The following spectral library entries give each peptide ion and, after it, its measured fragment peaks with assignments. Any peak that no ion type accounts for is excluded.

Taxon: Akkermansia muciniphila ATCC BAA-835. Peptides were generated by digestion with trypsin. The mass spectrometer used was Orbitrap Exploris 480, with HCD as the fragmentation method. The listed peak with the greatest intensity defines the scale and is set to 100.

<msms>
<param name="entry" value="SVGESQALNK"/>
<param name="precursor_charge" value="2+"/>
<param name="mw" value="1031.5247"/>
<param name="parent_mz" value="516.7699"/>
<mass_to_charge>129.102 130.086 147.113 159.113 187.107 216.098 226.119 244.129 261.156 287.135 374.240 445.277 556.308 573.337 660.367 789.410 828.419 829.411 846.432</mass_to_charge>
<ab>9.9 1.5 3.3 100.0 24.9 2.1 2.4 6.9 8.6 2.3 6.6 7.1 1.6 2.7 21.3 5.9 4.0 3.9 92.6</ab>
<ann>"y1-H2O" "y1-NH3" "y1" "a2" "b2" "int. SQ" "b3-H2O" "b3" "y2" "int. SQA" "y3" "y4" "y5-NH3" "y5" "y6" "y7" "y8-H2O" "y8-NH3" "y8"</ann>
</msms>
How sure: 99%